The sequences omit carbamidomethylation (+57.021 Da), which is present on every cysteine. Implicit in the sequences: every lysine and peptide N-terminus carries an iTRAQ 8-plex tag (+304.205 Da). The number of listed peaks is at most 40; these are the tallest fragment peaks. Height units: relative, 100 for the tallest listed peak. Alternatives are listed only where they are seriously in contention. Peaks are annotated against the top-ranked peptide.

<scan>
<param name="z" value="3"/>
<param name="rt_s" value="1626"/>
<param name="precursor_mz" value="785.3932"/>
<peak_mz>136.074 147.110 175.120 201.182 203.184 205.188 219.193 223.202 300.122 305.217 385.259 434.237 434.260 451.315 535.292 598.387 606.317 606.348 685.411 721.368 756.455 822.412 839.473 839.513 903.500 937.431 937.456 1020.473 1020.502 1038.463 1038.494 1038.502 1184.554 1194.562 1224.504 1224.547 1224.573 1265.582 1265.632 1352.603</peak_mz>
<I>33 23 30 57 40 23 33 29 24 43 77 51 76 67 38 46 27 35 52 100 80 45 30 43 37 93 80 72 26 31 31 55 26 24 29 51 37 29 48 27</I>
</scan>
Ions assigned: y1 451.315; y2 598.387; y3 685.411; y4 756.455; y5 903.500; b1 434.260; b3 606.348; b4 721.368; b5 822.412; b6 937.431; b7 1038.494; b9 1224.547; b10 1352.603; b7-H2O 1020.473
Interpretation: ETADTDTADQVM[+15.9949]ASFK
How sure: confident
Modifications: oxidation on M12
Theoretical neutral mass: 2353.1569 Da
Intensity explained: 45%
Cleavages seen: 13 of 15
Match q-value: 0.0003
Precursor neutral mass: 2353.158 Da
Order taken from the database: T2-A3, A8-D9

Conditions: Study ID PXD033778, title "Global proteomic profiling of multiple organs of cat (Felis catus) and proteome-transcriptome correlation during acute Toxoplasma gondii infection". The origin of the sample is Felis catus. The proteins had been digested by trypsin. Instrument = TripleTOF 5600.